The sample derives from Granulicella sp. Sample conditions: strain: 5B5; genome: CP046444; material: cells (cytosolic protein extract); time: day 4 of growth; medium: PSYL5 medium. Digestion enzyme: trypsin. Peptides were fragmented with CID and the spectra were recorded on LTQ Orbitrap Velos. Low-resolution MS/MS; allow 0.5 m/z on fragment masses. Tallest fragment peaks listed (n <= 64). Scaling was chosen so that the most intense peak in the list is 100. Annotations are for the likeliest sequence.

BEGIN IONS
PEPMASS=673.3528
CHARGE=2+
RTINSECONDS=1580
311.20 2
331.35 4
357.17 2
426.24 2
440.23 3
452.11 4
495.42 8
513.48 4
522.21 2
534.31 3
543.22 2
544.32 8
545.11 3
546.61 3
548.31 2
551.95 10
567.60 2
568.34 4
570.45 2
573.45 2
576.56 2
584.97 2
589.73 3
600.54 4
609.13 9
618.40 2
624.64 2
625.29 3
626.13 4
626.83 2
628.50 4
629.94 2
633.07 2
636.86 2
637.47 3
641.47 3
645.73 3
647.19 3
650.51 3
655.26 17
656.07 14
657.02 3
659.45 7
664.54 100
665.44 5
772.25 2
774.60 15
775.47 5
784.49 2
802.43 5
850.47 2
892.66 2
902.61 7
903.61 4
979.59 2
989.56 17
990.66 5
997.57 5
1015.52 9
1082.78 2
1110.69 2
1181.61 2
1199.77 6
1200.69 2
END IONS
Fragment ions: 331.35 [y3], 357.17 [b3], 426.24 [b4-H2O], 495.42 [y10++], 551.95 [y11++], 609.13 [y12++], 641.47 [y7-H2O], 664.54 [parent-H2O++], 774.60 [y8], 775.47 [y8 13C], 784.49 [b7-H2O], 802.43 [b7], 902.61 [y9], 903.61 [y9 13C], 989.56 [y10], 990.66 [y10 13C], 997.57 [b10-H2O], 1015.52 [b10], 1110.69 [b11-H2O], 1181.61 [b12-H2O]
Match: ENISKDDAAALAK
P(correct): 99%
Molecular formula: C56H96N16O22 | Calculated mass: 1344.6885 Da | Mass error: +1.9 ppm | Matched intensity: 58% | Cleavages seen: 7 of 12 | Neutral mass: 1344.691 Da | Residues the ladder does not order: L11-K13